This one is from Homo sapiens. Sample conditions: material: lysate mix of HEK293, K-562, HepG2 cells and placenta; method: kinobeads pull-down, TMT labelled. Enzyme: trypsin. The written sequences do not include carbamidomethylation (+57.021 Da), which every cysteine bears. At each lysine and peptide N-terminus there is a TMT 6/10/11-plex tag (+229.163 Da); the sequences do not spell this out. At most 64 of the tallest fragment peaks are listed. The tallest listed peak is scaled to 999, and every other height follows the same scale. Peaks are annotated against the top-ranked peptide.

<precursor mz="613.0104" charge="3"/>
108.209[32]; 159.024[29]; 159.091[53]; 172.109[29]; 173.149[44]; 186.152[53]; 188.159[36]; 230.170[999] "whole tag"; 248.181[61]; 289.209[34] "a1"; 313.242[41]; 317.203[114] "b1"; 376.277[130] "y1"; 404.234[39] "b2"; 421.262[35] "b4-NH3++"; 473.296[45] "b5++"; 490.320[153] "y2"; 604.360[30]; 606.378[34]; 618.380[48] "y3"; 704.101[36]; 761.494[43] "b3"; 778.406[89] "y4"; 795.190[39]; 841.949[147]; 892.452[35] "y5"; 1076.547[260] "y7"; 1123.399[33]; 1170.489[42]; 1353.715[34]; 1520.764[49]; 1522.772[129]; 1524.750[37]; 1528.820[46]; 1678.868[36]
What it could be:
1) SSKPSNCQNK, firm
PTMs: only the fixed ones
Formula: C68[13C]12H136N19[15N]3O24S
Bonds covered: 8 of 9
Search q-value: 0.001
Protein match: Aurora kinase A (AURKA, O14965)
Position in protein: 387-396
Species: Homo sapiens
Peptide ends: one end was not made by the enzyme
Stretches of unproven order: P4-S5